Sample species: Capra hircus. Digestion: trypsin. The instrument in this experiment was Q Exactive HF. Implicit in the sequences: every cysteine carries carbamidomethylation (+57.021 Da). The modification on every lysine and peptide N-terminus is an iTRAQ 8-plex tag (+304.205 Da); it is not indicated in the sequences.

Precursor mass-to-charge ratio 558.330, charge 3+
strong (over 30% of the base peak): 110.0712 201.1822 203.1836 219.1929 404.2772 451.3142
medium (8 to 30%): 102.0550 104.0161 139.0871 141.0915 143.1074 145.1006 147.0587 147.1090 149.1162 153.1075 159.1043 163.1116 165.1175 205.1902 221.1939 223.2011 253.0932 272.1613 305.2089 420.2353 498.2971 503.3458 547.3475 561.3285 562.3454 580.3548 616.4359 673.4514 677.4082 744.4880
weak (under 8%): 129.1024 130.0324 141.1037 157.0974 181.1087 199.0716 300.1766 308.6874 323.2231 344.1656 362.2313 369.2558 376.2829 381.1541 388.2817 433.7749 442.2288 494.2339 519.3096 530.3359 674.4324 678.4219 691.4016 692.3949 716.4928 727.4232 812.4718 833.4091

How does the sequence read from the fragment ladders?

The precursor has m/z 558.330 and charge 3+, which gives a neutral mass of 1671.968 Da.

Series: y; read from: C-terminus; start: water plus a proton (19.018):
y1 451.3142: +432.2964 = K(+304.21)
y2 580.3548: +129.0406 = E
y3 677.4082: +97.0534 = P
MH+ minus the last y ion: 995.57 = an unread stretch

Beginning at a proton (1.007), read the b ions from the N-terminus:
b1 404.2772: +403.2699 = V with the terminal +304.21
b2 503.3458: +99.0686 = V
b3 616.4359: +113.0901 = L/I
b4 673.4514: +57.0155 = G
b5 744.4880: +71.0366 = A

Between the cleavages of b 744.4880 and y 677.4082, by the precursor mass: 252.09 = a gap that fits D + H (order open)

Putting the steps together: VVLGA[gap 252.09]PEK. This is not a full sequence. L = Leu or Ile.

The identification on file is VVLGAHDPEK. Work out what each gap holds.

The gap of 252.09 is HD, calculated 252.086.
Calculated mass 1671.977 Da; observed 1671.968 Da.

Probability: 0.99
Fragment matches: 102.0550 -> imm(E) | 110.0712 -> imm(H) | 305.2089 -> intact tag | 376.2829 -> a1 | 404.2772 -> b1 | 451.3142 -> y1 | 503.3458 -> b2 | 562.3454 -> y2-H2O | 580.3548 -> y2 | 616.4359 -> b3 | 673.4514 -> b4 | 677.4082 -> y3 | 716.4928 -> a5 | 744.4880 -> b5